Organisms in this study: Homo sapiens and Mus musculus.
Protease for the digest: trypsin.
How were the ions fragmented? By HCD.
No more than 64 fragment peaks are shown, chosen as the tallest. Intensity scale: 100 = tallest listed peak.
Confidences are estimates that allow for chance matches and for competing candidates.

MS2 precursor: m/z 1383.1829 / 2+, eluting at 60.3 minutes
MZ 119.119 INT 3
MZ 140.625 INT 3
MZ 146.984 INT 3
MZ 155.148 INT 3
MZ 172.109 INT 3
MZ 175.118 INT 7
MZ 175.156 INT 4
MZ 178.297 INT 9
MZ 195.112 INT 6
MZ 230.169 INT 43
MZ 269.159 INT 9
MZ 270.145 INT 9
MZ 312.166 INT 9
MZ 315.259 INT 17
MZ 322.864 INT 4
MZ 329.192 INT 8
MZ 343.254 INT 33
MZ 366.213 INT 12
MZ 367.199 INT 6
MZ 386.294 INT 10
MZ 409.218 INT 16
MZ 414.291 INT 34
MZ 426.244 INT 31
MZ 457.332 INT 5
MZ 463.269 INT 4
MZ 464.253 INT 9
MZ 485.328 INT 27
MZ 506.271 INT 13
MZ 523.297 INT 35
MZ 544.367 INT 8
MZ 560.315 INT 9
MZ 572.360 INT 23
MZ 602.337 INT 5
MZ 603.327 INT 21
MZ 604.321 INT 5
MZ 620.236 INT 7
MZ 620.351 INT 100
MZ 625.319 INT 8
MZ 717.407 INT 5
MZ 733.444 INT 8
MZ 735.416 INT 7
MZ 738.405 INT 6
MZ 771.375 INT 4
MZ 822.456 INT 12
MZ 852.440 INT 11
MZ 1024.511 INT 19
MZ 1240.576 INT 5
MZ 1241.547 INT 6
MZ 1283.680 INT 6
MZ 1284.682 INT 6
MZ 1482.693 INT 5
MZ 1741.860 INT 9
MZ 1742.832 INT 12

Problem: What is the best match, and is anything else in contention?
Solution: [TMT6plex]-LAASYSSDSENQGSYSGVIPPPPGR (99%)

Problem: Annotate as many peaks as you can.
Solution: y1 at 175.118; int PP at 195.112; cleaved tag at 230.169; y3-NH3 at 312.166; a1 at 315.259; y3 at 329.192; b1 at 343.254; a2 at 386.294; y4-NH3 at 409.218; b2 at 414.291; y4 at 426.244; a3 at 457.332; b3 at 485.328; y5-NH3 at 506.271; y5 at 523.297; a4 at 544.367; b4 at 572.360; y6-NH3 at 603.327; y6 at 620.351; b5-H2O at 717.407; y7 at 733.444; b5 at 735.416; b6 at 822.456; b8 at 1024.511; b10 at 1240.576; y13 at 1283.680; y13+i at 1284.682; b12 at 1482.693; y17 at 1741.860

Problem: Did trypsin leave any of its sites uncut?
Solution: No missed cleavages.

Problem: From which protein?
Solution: RalBP1-associated Eps domain-containing protein 1 (Reps1, O54916, Mus musculus), residues 112 to 136.

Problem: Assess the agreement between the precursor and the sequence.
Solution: Calculation gives m/z 1383.1826, hence an error of +0.2 ppm.

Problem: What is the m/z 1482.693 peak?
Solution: At m/z 1482.693: b12, corresponding to the first 12 residues (LAASYSSDSENQ), charge 1+.